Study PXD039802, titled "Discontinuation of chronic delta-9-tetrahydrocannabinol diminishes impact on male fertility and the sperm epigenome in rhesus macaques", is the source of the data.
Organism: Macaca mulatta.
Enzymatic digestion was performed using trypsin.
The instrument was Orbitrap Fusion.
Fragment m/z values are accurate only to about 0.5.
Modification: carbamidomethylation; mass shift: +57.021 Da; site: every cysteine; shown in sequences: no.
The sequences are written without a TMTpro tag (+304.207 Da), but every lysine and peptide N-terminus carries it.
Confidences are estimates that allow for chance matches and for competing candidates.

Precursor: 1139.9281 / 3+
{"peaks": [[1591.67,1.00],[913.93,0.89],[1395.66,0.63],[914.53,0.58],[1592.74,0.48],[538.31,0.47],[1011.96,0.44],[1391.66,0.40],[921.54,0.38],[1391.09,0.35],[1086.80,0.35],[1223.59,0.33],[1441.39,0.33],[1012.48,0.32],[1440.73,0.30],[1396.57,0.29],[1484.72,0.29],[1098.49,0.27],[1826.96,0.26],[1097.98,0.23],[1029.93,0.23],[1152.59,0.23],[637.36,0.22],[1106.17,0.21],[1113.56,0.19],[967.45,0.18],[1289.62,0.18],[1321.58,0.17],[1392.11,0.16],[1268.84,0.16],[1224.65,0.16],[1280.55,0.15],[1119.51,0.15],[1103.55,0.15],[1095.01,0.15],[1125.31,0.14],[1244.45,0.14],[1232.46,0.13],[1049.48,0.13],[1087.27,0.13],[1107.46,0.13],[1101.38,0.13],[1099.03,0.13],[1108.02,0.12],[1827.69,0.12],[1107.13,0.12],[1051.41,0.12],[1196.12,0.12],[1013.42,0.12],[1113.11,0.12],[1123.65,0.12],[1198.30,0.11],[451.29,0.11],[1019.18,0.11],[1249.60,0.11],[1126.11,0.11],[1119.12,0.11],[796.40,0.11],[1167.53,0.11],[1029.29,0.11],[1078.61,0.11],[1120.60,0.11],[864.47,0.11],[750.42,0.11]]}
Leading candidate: SITLSCSVAGDPVPNMYWDVGNLVSK [very high, 99%]
Formula: C139[13C]14H243N33[15N]4O46S2
Monoisotopic mass: 3416.7605 Da
Bond coverage: 13 of 25
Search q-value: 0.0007
From protein: Tyrosine-protein kinase receptor (NTRK2, F7DGW1)
Residues the ladder does not order: S1-V8, P12-V13, P14-M16, W18-V20
Assignments: y1 451.29, y2 538.31, y3 637.36, y4 750.42, b13++ 796.40, y5 864.47, y13++ 913.93, y6 921.54, b16++ 967.45, y15++ 1011.96, b17++ 1049.48, y17++ 1098.49, b8 1152.59, b9 1223.59, b9 13C 1224.65, b20++ 1249.60, b10 1280.55, y9 1321.58, b23++ 1391.66, b11 1395.66, b11 13C 1396.57, b24++ 1440.73, y10 1484.72, b13 1591.67, b13 13C 1592.74, y13 1826.96